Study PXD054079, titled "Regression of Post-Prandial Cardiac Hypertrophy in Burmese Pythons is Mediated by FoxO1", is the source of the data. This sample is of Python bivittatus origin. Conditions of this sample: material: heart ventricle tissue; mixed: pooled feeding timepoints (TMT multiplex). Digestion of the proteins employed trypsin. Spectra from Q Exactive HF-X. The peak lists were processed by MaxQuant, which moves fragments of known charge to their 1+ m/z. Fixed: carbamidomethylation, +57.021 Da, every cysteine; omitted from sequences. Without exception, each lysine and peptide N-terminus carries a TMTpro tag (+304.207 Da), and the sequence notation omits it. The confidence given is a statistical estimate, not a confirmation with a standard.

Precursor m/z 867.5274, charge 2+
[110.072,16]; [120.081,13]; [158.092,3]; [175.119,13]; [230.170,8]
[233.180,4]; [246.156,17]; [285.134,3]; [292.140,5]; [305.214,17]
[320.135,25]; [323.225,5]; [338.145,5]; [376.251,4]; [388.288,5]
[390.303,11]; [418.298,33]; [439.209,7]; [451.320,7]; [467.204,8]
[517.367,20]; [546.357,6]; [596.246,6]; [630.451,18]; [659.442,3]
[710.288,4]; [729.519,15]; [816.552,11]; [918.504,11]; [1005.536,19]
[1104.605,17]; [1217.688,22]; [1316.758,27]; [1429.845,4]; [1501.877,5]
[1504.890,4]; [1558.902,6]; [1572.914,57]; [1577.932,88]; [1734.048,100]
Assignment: LVLVSPSFLVEAR
Assignment confidence: 99%
Calculated monoisotopic mass: 1733.0412 Da | Precursor mass error: -0.5 ppm | Explained intensity: 57% | Cleavages seen: 7 of 12 | From protein: Kelch repeat and BTB domain-containing protein 12 (KBTBD12, A0A9F2RDB9)
Peak labels: 1734.048: prec, 418.298: b1, 1316.758: y12, 1217.688: y11, 517.367: b2, 1005.536: y9, 630.451: b3, 246.156: y2, 305.214: whole tag, 1104.605: y10, 729.519: b4, 175.119: y1, 120.081: imm. F, 918.504: y8, 390.303: a1, 816.552: b5, 158.092: y1-NH3